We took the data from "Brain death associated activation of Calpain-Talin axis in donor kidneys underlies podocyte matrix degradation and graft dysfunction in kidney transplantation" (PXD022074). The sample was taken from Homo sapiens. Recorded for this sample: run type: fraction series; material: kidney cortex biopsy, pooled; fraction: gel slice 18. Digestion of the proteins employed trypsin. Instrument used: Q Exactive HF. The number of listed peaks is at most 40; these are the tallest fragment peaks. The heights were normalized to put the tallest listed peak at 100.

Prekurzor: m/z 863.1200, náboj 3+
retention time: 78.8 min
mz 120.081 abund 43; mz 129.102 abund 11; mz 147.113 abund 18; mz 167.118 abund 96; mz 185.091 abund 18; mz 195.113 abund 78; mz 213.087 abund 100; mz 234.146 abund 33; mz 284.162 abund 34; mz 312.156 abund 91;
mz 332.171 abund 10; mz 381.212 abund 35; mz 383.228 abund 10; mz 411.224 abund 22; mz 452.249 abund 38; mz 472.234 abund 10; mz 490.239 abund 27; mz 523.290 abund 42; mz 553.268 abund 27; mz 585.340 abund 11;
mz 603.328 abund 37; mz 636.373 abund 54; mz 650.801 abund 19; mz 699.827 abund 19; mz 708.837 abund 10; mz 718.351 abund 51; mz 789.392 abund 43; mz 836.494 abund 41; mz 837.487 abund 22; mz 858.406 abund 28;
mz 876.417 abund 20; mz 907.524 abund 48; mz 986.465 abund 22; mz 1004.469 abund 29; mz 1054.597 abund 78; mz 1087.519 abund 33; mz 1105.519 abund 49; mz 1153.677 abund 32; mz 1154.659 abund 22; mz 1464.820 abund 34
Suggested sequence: (ac)-GIHSAIDASQTPDVVFASILAAFSK
Probability correct: 0.30
Neutral mass: 2586.338 Da
Peak identities:
mz 120.081 abund 43 "Imm-F"; mz 129.102 abund 11 "y1-18"; mz 147.113 abund 18 "y1"; mz 167.118 abund 96 "unassigned"; mz 185.091 abund 18 "internal PD-28"; mz 195.113 abund 78 "b2-18"; mz 213.087 abund 100 "internal PD"; mz 234.146 abund 33 "y2"; mz 284.162 abund 34 "unassigned"; mz 312.156 abund 91 "internal PDV";
mz 332.171 abund 10 "b3-18"; mz 381.212 abund 35 "y3"; mz 383.228 abund 10 "unassigned"; mz 411.224 abund 22 "internal PDVV"; mz 452.249 abund 38 "y4"; mz 472.234 abund 10 "unassigned"; mz 490.239 abund 27 "b5-18"; mz 523.290 abund 42 "y5"; mz 553.268 abund 27 "b11-18^2"; mz 585.340 abund 11 "unassigned";
mz 603.328 abund 37 "b6-18"; mz 636.373 abund 54 "y6"; mz 650.801 abund 19 "unassigned"; mz 699.827 abund 19 "unassigned"; mz 708.837 abund 10 "b14-18^2"; mz 718.351 abund 51 "b7-18"; mz 789.392 abund 43 "b8-18"; mz 836.494 abund 41 "y8"; mz 837.487 abund 22 "unassigned"; mz 858.406 abund 28 "unassigned";
mz 876.417 abund 20 "b17^2"; mz 907.524 abund 48 "y9"; mz 986.465 abund 22 "unassigned"; mz 1004.469 abund 29 "b10-18"; mz 1054.597 abund 78 "y10"; mz 1087.519 abund 33 "unassigned"; mz 1105.519 abund 49 "b11-18"; mz 1153.677 abund 32 "y11"; mz 1154.659 abund 22 "unassigned"; mz 1464.820 abund 34 "y14"